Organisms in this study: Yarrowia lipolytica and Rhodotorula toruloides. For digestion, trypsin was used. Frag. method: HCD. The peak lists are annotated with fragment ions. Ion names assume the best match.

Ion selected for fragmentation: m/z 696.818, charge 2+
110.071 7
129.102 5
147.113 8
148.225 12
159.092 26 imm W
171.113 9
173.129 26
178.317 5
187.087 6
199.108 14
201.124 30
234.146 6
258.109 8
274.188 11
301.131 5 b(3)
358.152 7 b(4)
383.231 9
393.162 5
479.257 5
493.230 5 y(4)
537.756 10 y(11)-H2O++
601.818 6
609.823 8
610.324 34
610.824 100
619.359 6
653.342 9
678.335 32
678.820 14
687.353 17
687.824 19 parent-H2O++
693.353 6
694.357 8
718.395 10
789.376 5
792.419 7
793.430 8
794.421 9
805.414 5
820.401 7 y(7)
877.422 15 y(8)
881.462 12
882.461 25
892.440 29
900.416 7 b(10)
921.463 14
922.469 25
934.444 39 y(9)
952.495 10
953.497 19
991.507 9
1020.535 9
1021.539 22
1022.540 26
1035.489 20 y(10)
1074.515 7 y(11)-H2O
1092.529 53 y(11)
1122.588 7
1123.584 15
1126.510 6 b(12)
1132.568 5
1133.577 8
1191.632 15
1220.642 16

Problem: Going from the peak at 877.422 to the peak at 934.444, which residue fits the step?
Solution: Between the peaks lies a gap of 57.022, matching glycine (G), for which the residue mass is 57.021.

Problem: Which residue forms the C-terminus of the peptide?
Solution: F (phenylalanine).

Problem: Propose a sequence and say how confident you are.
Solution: GGWGTGGGNRPETF
Confidence: 0.99

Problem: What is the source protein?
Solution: BY PROTMAP: gi|472585892|gb|EMS23434.1| Heat shock factor (HSF)-type transcription factor [Rhodosporidium toruloides NP11] gi|647395709|emb|CDR37350.1| RHTO0S02e13784g1_1 [Rhodosporidium toruloides] (FGENESH: predicted gene_5.91, A0A0K3CDQ5, Rhodotorula toruloides), residues 364 to 377; number of other genes with the same peptide: 2.

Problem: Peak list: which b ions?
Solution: b3, b4, b10 and b12.

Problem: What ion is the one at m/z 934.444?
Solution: The peak at m/z 934.444 belongs to y(9), i.e. the last 9 residues (GGGNRPETF), charge 1+.